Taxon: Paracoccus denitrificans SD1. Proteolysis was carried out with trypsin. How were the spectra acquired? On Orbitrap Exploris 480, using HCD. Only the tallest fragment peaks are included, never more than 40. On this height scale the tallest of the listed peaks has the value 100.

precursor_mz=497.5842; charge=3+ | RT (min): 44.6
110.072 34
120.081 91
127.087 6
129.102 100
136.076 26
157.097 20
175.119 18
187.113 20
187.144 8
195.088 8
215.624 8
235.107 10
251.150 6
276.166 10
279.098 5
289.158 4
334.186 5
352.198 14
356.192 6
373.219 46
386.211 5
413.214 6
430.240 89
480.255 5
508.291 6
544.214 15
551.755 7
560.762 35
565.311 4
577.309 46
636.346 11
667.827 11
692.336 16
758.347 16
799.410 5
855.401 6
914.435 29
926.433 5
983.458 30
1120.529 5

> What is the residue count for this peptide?
It contains 14 residues.

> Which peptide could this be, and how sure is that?
  GVTLHGAYDFGPTR - very high, 99%

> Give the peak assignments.
175.119 = y1, 276.166 = y2, 373.219 = y3, 187.113 = y3^2+, 430.240 = y4, 215.624 = y4^2+, 577.309 = y5, 289.158 = y5^2+, 692.336 = y6, 855.401 = y7, 926.433 = y8, 983.458 = y9, 560.762 = y10^2+, 667.827 = y12^2+, 157.097 = b2, 508.291 = b5, 565.311 = b6, 636.346 = b7, 799.410 = b8, 914.435 = b9, 356.192 = y3-NH3, 413.214 = y4-NH3, 551.755 = y10-H2O^2+, 129.102 = a2, 195.088 = int(HG), 235.107 = int(AY), 251.150 = int(LH), 279.098 = int(YD), 334.186 = int(TLH-H2O), 352.198 = int(TLH), 110.072 = immonium H, 120.081 = immonium F, 136.076 = immonium Y

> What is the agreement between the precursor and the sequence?
The expected m/z is 497.5844, making the error -0.4 ppm.